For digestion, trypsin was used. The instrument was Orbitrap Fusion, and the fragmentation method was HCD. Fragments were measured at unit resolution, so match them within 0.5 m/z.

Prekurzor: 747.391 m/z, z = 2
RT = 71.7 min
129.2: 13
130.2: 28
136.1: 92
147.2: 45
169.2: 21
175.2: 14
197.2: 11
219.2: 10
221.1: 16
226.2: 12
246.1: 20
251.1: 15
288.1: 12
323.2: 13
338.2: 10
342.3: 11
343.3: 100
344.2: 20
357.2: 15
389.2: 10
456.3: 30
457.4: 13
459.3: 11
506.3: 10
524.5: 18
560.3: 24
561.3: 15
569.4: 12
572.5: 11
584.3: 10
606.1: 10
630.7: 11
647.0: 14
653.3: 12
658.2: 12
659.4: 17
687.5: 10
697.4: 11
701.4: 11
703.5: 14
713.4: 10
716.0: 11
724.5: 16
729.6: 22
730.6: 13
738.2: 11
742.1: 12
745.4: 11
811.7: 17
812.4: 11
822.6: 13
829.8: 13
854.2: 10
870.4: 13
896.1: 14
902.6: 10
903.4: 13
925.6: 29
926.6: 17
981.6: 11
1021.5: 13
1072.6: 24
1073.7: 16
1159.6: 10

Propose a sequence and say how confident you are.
{"YGNSFNNQLLPVK": 0.99}

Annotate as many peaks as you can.
| m/z | ion |
|---|---|
| 129.2 | y1-H2O |
| 130.2 | y1-NH3 |
| 147.2 | y1 |
| 221.1 | b2 |
| 246.1 | y2 |
| 343.3 | y3 |
| 456.3 | y4 |
| 569.4 | y5 |
| 697.4 | y6 |
| 811.7 | y7 |
| 925.6 | y8 |
| 926.6 | y8 M+1 |
| 1021.5 | b9-NH3 |
| 1072.6 | y9 |
| 1073.7 | y9 M+1 |
| 1159.6 | y10 |

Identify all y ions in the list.
y1, y2, y3, y4, y5, y6, y7, y8, y9 and y10.

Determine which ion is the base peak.
m/z 343.3 = y3; the last 3 residues (PVK), charge 1+.

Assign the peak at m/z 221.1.
The peak at m/z 221.1 comes from b2, that is, the first 2 residues (YG), charge 1+.